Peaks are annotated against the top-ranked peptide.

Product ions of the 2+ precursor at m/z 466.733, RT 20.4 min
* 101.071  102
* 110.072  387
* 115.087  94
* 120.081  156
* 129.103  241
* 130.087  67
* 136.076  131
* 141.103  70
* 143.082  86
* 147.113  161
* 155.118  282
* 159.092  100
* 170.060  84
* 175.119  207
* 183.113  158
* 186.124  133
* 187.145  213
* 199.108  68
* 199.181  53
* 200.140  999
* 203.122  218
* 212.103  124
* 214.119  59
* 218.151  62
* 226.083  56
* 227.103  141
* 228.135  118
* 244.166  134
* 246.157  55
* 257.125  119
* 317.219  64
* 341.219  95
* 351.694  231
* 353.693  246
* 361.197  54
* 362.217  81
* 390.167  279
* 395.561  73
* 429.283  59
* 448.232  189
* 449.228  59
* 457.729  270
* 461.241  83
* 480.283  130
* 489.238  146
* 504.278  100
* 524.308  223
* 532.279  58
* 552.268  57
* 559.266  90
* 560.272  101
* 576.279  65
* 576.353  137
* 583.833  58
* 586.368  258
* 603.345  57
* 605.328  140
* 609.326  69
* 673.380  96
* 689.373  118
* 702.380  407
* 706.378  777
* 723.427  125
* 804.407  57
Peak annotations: 457.729 precursor-H2O++ | 175.119 y1 | 448.232 y3 | 689.373 y5 | 101.071 a1 | 159.092 imm. W | 559.266 y4-NH3 | 576.279 y4 | 804.407 y6 | 226.083 b2-H2O | 361.197 y2
Shortlist:
1) QDLQSWR [fairly high]
Modified residues: none
Formula: C40H61N13O13
Theoretical neutral mass: 931.4512 Da
Share of listed intensity explained: 13%
Neutral mass: 931.451 Da
Residues whose order the peaks leave open: none
Likely interfering peptide: NIPEYVAK (2+, m/z 467.26): 147.113 y1 | 218.151 y2 | 228.135 b2 | 317.219 y3 | 480.283 y4 | 609.326 y5 | 706.378 y6

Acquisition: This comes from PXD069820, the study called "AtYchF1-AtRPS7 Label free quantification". Taxonomy: Arabidopsis thaliana. Sample details: material: whole seedlings; time: 11 days old. The proteins were cleaved with trypsin. Instrument used: Orbitrap Fusion Lumos. Fragmentation used: HCD.